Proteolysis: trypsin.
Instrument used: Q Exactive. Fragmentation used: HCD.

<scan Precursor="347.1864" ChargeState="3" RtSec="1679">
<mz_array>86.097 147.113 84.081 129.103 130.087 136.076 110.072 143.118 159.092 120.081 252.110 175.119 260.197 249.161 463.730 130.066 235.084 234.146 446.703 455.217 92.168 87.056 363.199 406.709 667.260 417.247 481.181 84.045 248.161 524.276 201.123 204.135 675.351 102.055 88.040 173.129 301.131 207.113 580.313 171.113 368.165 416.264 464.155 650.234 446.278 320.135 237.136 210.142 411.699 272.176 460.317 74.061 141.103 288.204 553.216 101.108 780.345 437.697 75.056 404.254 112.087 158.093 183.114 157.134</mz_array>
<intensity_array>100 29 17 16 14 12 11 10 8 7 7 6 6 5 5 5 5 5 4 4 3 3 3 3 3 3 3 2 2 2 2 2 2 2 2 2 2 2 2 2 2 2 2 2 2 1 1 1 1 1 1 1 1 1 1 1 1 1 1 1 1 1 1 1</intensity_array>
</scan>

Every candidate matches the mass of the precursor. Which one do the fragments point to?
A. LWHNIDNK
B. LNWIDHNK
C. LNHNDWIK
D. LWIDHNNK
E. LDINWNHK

Best fit: C
Matched b and y ions by option: 3 for A, 4 for B, 8 for C, 3 for D and 3 for E.

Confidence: high, 99%
Matched peaks:
| m/z | ion |
|---|---|
| 74.06 | y1²⁺ |
| 84.08 | imm. K-NH3 |
| 86.10 | imm. L/I |
| 87.06 | imm. N |
| 88.04 | imm. D |
| 101.11 | imm. K |
| 110.07 | imm. H |
| 129.10 | y1-H2O |
| 130.09 | y1-NH3 |
| 147.11 | y1 |
| 159.09 | imm. W |
| 252.11 | int. NH |
| 260.20 | y2 |
| 406.71 | y6²⁺ |
| 446.28 | y3 |
| 455.22 | y7-NH3²⁺ |
| 463.73 | y7²⁺ |
| 481.18 | int. NHND |
| 553.22 | int. HNDW |
| 675.35 | y5 |
| 780.35 | b6 |